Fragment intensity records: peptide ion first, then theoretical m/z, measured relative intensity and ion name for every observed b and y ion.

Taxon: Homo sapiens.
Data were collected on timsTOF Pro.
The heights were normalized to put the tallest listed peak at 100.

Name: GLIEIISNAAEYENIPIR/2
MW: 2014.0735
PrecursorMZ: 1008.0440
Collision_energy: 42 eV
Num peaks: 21
284.197 66 b3
385.256 100 y3
413.239 31 b4
498.340 58 y4
526.324 67 b5
612.383 26 y5
639.408 67 b6
726.440 36 b7
741.425 47 y6
904.489 41 y7
911.520 38 b9
982.557 26 b10
1033.531 29 y8
1104.568 36 y9
1111.599 26 b11
1175.605 29 y10
1274.663 5 b12
1289.648 33 y11
1376.680 37 y12
1403.705 30 b13
1489.765 22 y13

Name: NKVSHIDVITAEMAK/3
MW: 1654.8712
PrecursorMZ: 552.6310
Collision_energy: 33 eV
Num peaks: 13
397.711 100 b7++
478.233 61 y4
549.270 46 y5
566.305 63 b5
650.318 58 y6
679.389 37 b6
763.402 60 y7
771.421 54 y14++
794.416 26 b7
893.484 29 b8
977.497 56 y9
1090.581 17 y10
1178.653 43 b11

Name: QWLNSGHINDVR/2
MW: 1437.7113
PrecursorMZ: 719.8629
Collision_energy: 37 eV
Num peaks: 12
274.187 98 y2
389.214 30 y3
428.229 24 b3
503.257 67 y4
616.341 100 y5
753.400 45 y6
810.422 20 y7
897.454 49 y8
936.469 22 b8
1011.497 34 y9
1124.581 18 y10
1165.538 46 b10

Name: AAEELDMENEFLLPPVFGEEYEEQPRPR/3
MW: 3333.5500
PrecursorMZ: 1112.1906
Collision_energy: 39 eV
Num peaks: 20
401.167 38 b4
514.251 51 b5
629.278 30 b6
695.323 60 y11++
760.318 38 b7
768.857 40 y12++
866.918 29 y14++
889.361 31 b8
915.444 100 y15++
971.987 75 y16++
1003.404 30 b9
1028.529 63 y17++
1102.063 38 y18++
1132.446 36 b10
1223.605 46 y20++
1353.647 27 y22++
1392.599 45 b12
1411.161 56 y23++
1467.703 48 y24++
1505.683 25 b13

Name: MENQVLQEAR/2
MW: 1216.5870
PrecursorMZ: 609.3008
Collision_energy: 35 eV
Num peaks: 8
246.156 45 y2
375.133 48 b3
503.257 75 y4
616.341 100 y5
715.410 67 y6
843.468 51 y7
957.511 44 y8
1086.554 36 y9

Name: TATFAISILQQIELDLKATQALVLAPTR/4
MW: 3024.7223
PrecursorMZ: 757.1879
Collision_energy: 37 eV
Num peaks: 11
444.257 38 y4
492.245 58 b5
557.341 27 y5
605.329 66 b6
656.409 46 y6
692.361 40 b7
769.493 28 y7
918.529 54 b9
926.549 100 y17++
968.589 21 y9
1426.313 6 b27++